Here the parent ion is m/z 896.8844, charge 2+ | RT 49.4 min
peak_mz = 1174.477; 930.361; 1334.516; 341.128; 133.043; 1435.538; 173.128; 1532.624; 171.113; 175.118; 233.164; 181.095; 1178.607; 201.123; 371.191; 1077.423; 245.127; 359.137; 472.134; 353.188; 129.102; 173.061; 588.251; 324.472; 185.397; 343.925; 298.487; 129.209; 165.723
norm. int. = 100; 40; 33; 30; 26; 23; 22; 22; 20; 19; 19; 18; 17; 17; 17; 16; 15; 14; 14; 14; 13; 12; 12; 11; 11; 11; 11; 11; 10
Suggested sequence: LFPTC[Carbamidomethyl]PFGC[Carbamidomethyl]QC[Carbamidomethyl]YSR, very high, 99%
Chemical formula: C78H113N21O22S3; Precursor mass error: +0.6 ppm; Share of listed intensity explained: 60%; Cleavages seen: 7 of 13; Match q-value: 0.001; Cleavage: one end was not made by the enzyme; Order taken from the database: L1-F2, G8-S13
Identified fragments:
C(cam) immonium	133.043
y1	175.118
a2	233.164
y2-NH3	245.127
internal PTC[Carbamidomethyl]-H2O	341.128
internal PTC[Carbamidomethyl]	359.137
y7	930.361
y8	1077.423
y9	1174.477
y10	1334.516
y11	1435.538
y12	1532.624

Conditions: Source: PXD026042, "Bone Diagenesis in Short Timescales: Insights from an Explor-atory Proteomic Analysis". Taxonomy: Rattus rattus. Proteins were proteolysed with trypsin. Measured on Q Exactive HF.